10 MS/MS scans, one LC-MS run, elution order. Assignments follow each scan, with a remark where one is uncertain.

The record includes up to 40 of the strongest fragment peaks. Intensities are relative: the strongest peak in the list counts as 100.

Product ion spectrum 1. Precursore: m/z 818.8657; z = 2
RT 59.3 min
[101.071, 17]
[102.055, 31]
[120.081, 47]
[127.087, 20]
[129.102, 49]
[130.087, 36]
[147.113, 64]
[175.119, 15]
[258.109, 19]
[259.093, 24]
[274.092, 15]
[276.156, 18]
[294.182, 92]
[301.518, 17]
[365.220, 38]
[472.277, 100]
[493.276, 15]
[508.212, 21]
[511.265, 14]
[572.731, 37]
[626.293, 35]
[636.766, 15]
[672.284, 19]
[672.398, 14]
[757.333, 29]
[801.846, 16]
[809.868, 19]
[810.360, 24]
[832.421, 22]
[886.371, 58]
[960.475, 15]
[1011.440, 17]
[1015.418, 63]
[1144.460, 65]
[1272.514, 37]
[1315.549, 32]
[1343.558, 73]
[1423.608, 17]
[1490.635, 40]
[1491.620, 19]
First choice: (cam)-RPAEDMEEEQAFK
Probability correct: 0.65
Not ruled out: RPAE(cam)DMEEEQAFK, probability 0.15
These differ only in where the modification sits.
Precursor neutral mass: 1635.717 Da
Fragment ions, assuming the first: 294.182 y2; 1343.558 b11; 1144.460 b9; 147.113 y1; 1015.418 b8; 886.371 b7; 129.102 y1-H2O; 120.081 imm. F; 1490.635 b12; 365.220 y3; 1272.514 b10; 572.731 b9++; 130.087 y1-NH3; 626.293 b5; 102.055 imm. E; 757.333 b6; 259.093 EE internal; 810.360 parent-NH3++; 508.212 b8++; 809.868 parent-H2O++; 258.109 EQ internal; 672.284 b11++; 101.071 imm. Q; 1423.608 y12; 1011.440 y8; 636.766 b10++; 493.276 y4; 511.265 b4

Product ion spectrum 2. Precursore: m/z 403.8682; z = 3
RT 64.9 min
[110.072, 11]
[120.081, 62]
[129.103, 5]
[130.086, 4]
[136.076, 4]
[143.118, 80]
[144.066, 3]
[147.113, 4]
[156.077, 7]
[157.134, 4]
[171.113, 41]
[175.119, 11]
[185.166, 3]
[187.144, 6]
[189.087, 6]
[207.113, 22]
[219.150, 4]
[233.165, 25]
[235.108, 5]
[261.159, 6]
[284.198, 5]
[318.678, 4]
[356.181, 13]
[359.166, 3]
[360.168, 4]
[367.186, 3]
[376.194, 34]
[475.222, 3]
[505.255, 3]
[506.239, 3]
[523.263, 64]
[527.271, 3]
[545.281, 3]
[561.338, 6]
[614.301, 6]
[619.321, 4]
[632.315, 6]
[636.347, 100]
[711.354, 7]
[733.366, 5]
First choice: FIDTTSKFGHG
Probability correct: 0.85
Not ruled out: none in contention
Mass error: +0.2 ppm | Share of listed intensity explained: 22% | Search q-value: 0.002 | Precursor neutral mass: 1208.583 Da
Fragment ions: 120.081 imm. F; 233.165 a2; 110.072 imm. H; 261.159 b2; 632.315 y6; 614.301 y6-H2O; 733.366 y7; 367.186 y7++; 545.281 y5; 475.222 y9++

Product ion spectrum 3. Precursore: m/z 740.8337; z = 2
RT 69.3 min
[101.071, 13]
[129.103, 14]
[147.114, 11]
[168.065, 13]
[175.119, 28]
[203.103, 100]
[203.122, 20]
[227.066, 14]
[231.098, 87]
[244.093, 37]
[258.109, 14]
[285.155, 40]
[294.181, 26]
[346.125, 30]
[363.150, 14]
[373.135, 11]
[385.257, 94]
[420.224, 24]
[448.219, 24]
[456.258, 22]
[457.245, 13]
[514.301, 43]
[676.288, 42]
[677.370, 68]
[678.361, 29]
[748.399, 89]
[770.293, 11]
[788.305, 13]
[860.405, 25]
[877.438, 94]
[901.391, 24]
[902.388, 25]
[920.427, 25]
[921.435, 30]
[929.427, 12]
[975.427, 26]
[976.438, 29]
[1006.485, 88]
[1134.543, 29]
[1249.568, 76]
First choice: TEDQEEAYEPLR selected as M+1
Probability correct: 0.99
Not ruled out: none in contention
Share of listed intensity explained: 58% | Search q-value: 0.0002 | Taxon: Gallus gallus | Precursor neutral mass: 1479.653 Da (M+1 peak)
Fragment ions: 203.103 a2; 385.257 y3; 877.438 y7; 748.399 y6; 1006.485 y8; 231.098 b2; 1249.568 y10; 514.301 y4; 244.093 DQ internal; 346.125 b3; 1134.543 y9; 175.119 y1; 258.109 QE internal; 101.071 imm. Q; 373.135 EDQ internal

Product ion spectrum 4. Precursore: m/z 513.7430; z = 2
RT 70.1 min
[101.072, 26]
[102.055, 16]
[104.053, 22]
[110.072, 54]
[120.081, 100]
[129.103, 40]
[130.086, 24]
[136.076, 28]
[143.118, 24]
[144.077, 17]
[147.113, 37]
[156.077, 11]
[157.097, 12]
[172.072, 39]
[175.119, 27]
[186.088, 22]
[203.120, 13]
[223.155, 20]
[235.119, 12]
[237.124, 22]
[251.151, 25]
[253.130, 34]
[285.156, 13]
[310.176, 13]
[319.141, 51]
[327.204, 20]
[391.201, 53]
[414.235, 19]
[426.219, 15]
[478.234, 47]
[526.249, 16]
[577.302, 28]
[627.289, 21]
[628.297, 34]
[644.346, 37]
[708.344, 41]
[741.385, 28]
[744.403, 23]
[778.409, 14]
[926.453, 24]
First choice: NGFMVSPM(ox)K
Probability correct: 0.99
Not ruled out: none in contention
Mass error: +3.9 ppm | Share of listed intensity explained: 51% | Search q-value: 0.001 | Precursor neutral mass: 1025.471 Da
Fragment ions: 120.081 imm. F; 391.201 y3; 319.141 b3; 478.234 y4; 708.344 y6; 129.103 y1-H2O; 172.072 b2; 644.346 y6-CH4SO; 147.113 y1; 577.302 y5; 130.086 y1-NH3; 104.053 imm. M; 327.204 y3-CH4SO; 414.235 y4-CH4SO; 144.077 a2

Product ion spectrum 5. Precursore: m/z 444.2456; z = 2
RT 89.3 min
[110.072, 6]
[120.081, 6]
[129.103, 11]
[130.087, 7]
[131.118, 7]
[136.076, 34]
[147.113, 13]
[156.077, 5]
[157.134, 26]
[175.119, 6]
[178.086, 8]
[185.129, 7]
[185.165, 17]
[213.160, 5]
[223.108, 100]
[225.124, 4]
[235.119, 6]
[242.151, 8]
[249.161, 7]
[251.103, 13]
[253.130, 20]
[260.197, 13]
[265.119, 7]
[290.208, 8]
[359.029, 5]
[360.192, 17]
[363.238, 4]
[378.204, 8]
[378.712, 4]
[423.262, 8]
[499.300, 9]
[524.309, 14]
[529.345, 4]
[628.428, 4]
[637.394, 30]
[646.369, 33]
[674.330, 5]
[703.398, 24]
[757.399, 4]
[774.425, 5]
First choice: SYLTYIK
Probability correct: 0.90
Not ruled out: none in contention
Mass error: -3.8 ppm | Share of listed intensity explained: 53% | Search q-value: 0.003 | Precursor neutral mass: 886.477 Da
Fragment ions: 223.108 a2; 136.076 imm. Y; 637.394 y5; 360.192 YLT-H2O internal; 524.309 y4; 260.197 y2; 147.113 y1; 251.103 b2; 129.103 y1-H2O; 378.204 YLT internal; 423.262 y3; 130.087 y1-NH3; 265.119 TY internal

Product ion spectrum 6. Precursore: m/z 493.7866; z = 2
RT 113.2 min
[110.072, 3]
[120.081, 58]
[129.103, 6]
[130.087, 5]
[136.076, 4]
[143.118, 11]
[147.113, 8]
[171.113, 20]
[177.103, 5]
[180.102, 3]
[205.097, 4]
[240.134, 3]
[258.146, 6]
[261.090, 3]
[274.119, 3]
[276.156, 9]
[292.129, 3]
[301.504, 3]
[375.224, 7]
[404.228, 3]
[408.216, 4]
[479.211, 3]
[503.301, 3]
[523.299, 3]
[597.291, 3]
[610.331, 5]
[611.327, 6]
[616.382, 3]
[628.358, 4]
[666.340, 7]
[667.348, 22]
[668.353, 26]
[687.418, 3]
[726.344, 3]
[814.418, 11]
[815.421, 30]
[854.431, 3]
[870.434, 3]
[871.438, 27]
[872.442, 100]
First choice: EAVALVWAK
Probability correct: 0.90
Not ruled out: none in contention
Mass error: -1.0 ppm | Share of listed intensity explained: 7% | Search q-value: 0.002 | Precursor neutral mass: 985.559 Da
Fragment ions: 147.113 y1; 129.103 y1-H2O; 130.087 y1-NH3; 404.228 y3; 616.382 y5; 503.301 y4; 687.418 y6

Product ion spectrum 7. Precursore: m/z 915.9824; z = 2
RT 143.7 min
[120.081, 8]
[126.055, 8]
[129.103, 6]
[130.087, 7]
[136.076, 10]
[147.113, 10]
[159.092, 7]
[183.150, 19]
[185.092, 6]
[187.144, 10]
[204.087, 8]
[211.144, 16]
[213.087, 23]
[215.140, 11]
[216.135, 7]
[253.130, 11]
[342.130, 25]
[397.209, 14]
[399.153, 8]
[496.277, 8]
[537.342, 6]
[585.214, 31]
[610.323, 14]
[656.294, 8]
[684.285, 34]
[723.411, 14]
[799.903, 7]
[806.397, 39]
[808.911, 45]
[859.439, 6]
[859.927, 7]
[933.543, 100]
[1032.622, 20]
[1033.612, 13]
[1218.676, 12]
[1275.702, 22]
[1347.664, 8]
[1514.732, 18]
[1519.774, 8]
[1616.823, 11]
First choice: LTPDEGGEVPILNVSYK
Probability correct: 0.99
Not ruled out: none in contention
Mass error: +5.0 ppm | Share of listed intensity explained: 73% | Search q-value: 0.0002 | Precursor neutral mass: 1829.950 Da
Fragment ions: 933.543 y8; 808.911 y15++; 585.214 PDEGGE internal; 342.130 PDE internal; 213.087 PD internal; 1275.702 y12; 1032.622 y9; 183.150 PI-CO internal; 211.144 PI internal; 610.323 y5; 397.209 y3; 723.411 y6; 1218.676 y11; 1616.823 y15; 215.140 b2; 187.144 a2; 136.076 imm. Y; 147.113 y1; 1519.774 y14; 496.277 y4; 399.153 PDEG internal; 799.903 y15-H2O++; 130.087 y1-NH3; 129.103 y1-H2O; 859.439 y16++; 185.092 PD-CO internal; 537.342 PILNV internal

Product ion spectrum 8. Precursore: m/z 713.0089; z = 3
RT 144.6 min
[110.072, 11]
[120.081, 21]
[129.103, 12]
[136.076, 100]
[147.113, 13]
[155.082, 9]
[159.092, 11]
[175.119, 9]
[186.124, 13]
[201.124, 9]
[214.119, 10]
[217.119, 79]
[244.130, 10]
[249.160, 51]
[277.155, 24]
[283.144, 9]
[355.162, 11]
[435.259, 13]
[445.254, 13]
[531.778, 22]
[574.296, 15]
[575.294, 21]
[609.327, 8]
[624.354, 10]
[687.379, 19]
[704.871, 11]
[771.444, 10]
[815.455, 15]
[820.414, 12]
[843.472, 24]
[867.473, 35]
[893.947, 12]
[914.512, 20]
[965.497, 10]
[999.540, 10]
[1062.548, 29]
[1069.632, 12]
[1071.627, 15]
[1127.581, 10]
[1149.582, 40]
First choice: ADYFNMPVHM(ox)VPTELVEK selected as M+1
Probability correct: 0.45
Not ruled out: ADYFNM(ox)PVHMVPTELVEK selected as M+1, probability 0.30
These differ only in where the modification sits.
Precursor neutral mass: 2136.005 Da (M+1 peak)
Fragment ions, assuming the first: 136.076 imm. Y; 120.081 imm. F; 914.512 y8; 815.455 y7; 147.113 y1; 129.103 y1-H2O; 893.947 y15++; 820.414 y14++; 110.072 imm. H

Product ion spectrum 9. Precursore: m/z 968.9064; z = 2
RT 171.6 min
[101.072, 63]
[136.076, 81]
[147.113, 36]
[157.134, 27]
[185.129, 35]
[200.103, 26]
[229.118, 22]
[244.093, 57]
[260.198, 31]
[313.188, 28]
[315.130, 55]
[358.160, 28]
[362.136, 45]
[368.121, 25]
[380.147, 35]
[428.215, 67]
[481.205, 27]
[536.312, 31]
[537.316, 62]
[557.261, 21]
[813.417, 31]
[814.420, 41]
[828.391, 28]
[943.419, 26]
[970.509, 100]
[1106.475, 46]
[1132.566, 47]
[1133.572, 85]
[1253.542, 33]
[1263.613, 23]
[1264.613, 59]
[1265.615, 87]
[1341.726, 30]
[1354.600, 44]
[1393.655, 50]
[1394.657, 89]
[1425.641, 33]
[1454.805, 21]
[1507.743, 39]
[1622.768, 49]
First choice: ESYMATFYDYFNEQK selected as M+1
Probability correct: 0.99
Not ruled out: none in contention
Share of listed intensity explained: 27% | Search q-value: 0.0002 | Precursor neutral mass: 1935.798 Da (M+1 peak)
Fragment ions: 136.076 imm. Y; 101.072 imm. Q; 1106.475 y8; 362.136 b3-H2O; 1354.600 y10; 147.113 y1; 380.147 b3; 1425.641 y11; 1253.542 y9; 828.391 y6; 943.419 y7

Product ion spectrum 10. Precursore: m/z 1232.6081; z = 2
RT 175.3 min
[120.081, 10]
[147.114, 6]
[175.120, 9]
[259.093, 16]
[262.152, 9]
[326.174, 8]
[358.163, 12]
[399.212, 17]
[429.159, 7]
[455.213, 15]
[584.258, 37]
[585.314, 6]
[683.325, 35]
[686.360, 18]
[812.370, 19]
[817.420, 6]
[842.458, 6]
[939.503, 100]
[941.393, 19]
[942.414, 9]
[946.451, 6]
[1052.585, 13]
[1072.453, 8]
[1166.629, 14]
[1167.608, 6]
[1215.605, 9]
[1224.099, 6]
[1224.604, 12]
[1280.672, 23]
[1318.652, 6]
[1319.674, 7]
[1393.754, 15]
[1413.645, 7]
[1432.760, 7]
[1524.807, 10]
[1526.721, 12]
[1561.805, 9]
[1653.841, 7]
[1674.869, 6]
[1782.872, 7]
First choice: NTFADELIELSTALEHQEYIK
Probability correct: 0.60
Not ruled out: none in contention
Precursor neutral mass: 2463.202 Da
Fragment ions: 1224.604 parent-NH3++ isotope; 120.081 imm. F; 1215.605 b11-H2O; 817.420 y6; 946.451 y7; 1318.652 y11; 1224.099 parent-NH3++; 147.114 y1

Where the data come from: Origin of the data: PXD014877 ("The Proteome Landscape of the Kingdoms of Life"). Sample details: organism: Gallus gallus; fraction: high-pH fraction 7. The proteins were cleaved with trypsin. For these measurements the instrument was Q Exactive and fragmentation was done by HCD.